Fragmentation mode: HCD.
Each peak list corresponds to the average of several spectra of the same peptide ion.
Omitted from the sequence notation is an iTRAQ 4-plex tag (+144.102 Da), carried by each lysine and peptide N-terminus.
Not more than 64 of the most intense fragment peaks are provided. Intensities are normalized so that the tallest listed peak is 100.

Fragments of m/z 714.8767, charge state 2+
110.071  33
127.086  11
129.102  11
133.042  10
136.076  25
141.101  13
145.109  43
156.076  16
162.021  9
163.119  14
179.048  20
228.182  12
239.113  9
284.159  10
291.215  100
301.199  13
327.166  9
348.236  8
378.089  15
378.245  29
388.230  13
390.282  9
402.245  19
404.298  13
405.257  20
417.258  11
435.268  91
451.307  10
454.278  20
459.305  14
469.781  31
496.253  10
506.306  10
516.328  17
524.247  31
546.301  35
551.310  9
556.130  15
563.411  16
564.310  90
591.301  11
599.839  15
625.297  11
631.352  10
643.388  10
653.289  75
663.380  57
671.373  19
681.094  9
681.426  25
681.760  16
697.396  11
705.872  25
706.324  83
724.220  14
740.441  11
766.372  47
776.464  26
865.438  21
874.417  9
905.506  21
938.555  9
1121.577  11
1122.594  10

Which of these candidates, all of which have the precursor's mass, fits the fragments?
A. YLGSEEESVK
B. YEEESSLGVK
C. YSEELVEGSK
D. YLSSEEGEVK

It's C: YSEELVEGSK. Compare the matched b and y ions: 3 for A, 3 for B, 12 for C and 3 for D.

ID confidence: secure
Fragment ions: 291.215 = y1; 435.268 = y3; 564.310 = y4; 653.289 = b4; 663.380 = y5; 766.372 = b5; 145.109 = tag ion; 546.301 = y4-H2O; 524.247 = b3; 378.245 = y2; 776.464 = y6; 705.872 = precursor-H2O 2+; 136.076 = immonium Y; 905.506 = y7; 865.438 = b6; 1121.577 = y9; 625.297 = a4; 417.258 = y3-H2O; 496.253 = a3; 1122.594 = y9 isotope